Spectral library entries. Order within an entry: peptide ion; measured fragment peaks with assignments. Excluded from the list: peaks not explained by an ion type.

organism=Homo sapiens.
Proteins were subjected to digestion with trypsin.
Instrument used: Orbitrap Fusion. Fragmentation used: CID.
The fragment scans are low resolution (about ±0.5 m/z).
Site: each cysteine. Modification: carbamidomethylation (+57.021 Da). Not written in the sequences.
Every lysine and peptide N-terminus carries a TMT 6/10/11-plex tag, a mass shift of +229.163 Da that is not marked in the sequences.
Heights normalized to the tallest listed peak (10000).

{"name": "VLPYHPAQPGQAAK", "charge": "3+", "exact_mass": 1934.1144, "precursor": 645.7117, "mz_values": [376.30,420.44,447.28,464.96,504.39,518.38,549.06,568.43,636.68,702.57,800.52,801.47,839.40,928.53,1135.78], "intensity_values": [1423,1440,1853,1274,1940,1681,3477,10000,4651,2744,9189,1866,5898,1340,2057], "annotation": ["y1","b5^2+","y2","y7^2+","b7^2+","y3","y9^2+","b8^2+","b10-H2O^2+","b4","y6","y6 M+1","b5","y7","b8"]}
How sure: 0.99

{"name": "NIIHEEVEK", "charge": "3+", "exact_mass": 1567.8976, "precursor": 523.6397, "mz_values": [302.69,354.28,376.29,377.44,418.87,457.32,483.39,487.29,500.40,505.34,506.29,517.82,532.85,570.41,571.38,597.39,604.39,605.37,707.51,708.47,733.43,734.47,862.54,863.48], "intensity_values": [247,2725,2610,283,4438,685,10000,381,1636,4939,1228,2390,1179,3223,1076,1366,3252,889,1667,399,2383,738,1038,332], "annotation": ["y3^2+","b4^2+","y1","y1 M+1","b5^2+","b2","b6^2+","y2-H2O","y6^2+","y2","y2 M+1","precursor-H2O^3+","b7^2+","b3","b3 M+1","b8^2+","y3","y3 M+1","b4","b4 M+1","y4","y4 M+1","y5","y5 M+1"]}
How sure: 0.99

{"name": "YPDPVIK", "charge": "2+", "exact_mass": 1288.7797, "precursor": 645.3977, "mz_values": [343.27,365.15,376.30,377.35,393.29,394.23,489.22,490.28,570.50,605.32,606.28,685.52,686.50,897.57,898.58,914.45,915.53], "intensity_values": [366,1044,1594,499,3135,837,1315,444,354,8726,1641,10000,2969,3503,1147,515,315], "annotation": ["y4^2+","a1","y1","y1 M+1","b1","b1 M+1","y2","b2","y3-H2O","b3","b3 M+1","y4","y4 M+1","y6","y6 M+1","b6","b6 M+1"]}
How sure: 0.99

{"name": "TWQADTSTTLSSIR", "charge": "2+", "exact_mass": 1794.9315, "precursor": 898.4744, "mz_values": [331.21,517.17,617.43,645.38,716.40,831.44,832.49,864.51,889.48,932.35,947.56,965.49,966.67,1062.61,1080.59,1151.66,1203.53,1221.70,1279.73,1280.62,1421.69,1465.75,1603.81], "intensity_values": [1164,1010,1141,3433,2025,8828,1278,848,5459,1079,1025,10000,1062,750,2930,4043,775,716,2334,782,723,2484,970], "annotation": ["b1","b2","a3","b3","b4","b5","b5 M+1","y8","precursor-H2O^2+","b6","y9-H2O","y9","y9 M+1","y10-H2O","y10","y11","b9-H2O","b9","y12","y12 M+1","b11","y13","b13-H2O"]}
How sure: 0.99